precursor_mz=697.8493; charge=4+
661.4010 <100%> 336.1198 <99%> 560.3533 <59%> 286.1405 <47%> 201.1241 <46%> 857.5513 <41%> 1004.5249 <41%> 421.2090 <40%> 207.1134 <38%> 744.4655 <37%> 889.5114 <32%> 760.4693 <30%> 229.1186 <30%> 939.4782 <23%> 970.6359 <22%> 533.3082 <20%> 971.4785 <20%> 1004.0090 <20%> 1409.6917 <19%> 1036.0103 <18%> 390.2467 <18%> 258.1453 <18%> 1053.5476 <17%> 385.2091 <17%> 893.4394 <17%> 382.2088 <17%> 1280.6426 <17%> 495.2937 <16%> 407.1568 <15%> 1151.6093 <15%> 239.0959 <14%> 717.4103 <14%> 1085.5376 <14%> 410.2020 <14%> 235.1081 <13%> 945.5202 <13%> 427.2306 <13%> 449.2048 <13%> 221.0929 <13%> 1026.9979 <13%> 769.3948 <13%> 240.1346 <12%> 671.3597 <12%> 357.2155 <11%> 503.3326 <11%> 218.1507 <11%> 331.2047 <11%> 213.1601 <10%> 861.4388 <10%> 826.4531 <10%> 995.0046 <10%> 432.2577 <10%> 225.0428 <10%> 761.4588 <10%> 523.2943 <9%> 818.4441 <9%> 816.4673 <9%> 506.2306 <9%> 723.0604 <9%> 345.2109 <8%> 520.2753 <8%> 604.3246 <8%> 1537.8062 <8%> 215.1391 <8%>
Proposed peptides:
1. VAYGDIVEGVTM[+15.9949]KEEFDEVTGLSRK: high, 99%
Modified residues: oxidation on M12
Molecular formula: C121H194N30O43S
Share of listed intensity explained: 56%
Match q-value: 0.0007
From protein: DNA-directed RNA polymerase subunit beta' (rpoC, A0A0K2G9J9)
Protein positions: 1029-1053
Residues whose order the peaks leave open: V1-D5, G9-V10, T11-M12, S23-K25
Peak annotations: y3+ +SRK (390.2467), y4+ +L (503.3326), y5+ +G (560.3533), y6+ +T (661.4010), y6++ (331.2047), y7+ +V (760.4693), y8+ +E (889.5114), y9+ +D (1004.5249), y10+ +F (1151.6093), y11+ +E (1280.6426), y12+ +E (1409.6917), y13+ +K (1537.8062), y13++ (769.3948), y15++ +TM[+15.9949] (893.4394), y17++ +GV (971.4785), y18++ +E (1036.0103), y19++ +V (1085.5376), b5+ (506.2306), y15-CH4SO++ (861.4388), y18-CH4SO++ (1004.0090), y18-H2O++ (1026.9979), y19-CH4SO++ (1053.5476), internal GVT-H2O (240.1346), internal GVT (258.1453), internal GDI (286.1405), internal YGD (336.1198), internal GDIV (385.2091), internal AYGD (407.1568), internal YGDI (449.2048)

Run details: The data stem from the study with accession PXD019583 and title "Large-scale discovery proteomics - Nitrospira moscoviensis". Species of origin: Nitrospira moscoviensis. Recorded for this sample: strain: M-1; genome: NZ_CP011801.1; material: cells; medium: NOB mineral salts medium with nitrite; setting: membrane bioreactor, steady state; extract: membrane protein fraction (DDM solubilised). Digestion protease: trypsin. MS/MS acquired on Q Exactive.